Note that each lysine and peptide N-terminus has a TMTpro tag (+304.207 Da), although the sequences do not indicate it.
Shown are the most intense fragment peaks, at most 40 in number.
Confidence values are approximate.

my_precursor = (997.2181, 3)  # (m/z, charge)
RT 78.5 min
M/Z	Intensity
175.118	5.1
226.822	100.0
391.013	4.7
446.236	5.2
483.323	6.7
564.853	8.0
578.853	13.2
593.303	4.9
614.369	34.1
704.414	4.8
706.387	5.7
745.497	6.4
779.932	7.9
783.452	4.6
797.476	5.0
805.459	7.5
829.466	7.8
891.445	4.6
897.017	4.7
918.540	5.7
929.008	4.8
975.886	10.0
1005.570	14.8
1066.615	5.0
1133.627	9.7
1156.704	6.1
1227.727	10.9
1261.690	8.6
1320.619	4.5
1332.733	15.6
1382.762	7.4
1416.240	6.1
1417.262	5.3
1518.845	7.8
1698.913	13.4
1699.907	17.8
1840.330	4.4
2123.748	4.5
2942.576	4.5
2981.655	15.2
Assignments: 175.118 y1+; 446.236 y4+; 593.303 y5+; 706.387 y6+; 805.459 y7+; 918.540 y8+; 1005.570 y9+; 1133.627 y10+; 1261.690 y11+; 1332.733 y12+; 1518.845 y14+; 1156.704 b4+; 578.853 b4++; 1227.727 b5+; 614.369 b5++; 779.932 b8++; 829.466 b9++; 929.008 b11++; 1698.913 y16-CH4SO+; 975.886 precursor-CH4SO+++; 1699.907 y16-CH4SO+ M+1
Best candidate: QKQYAPM(+15.99)SVAQQSLVLFAAER
Confidence in the match: 99%
PTMs: oxidation on M7; Formula: C121[13C]14H219N31[15N]4O38S; Calculated mass: 2988.6352 Da; Backbone bonds with an ion: 14 of 20; Order taken from the database: Q1-Y4, P6-M7, A18-E20

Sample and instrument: Proteolytic enzyme: trypsin. Spectra were acquired on Orbitrap Fusion Lumos.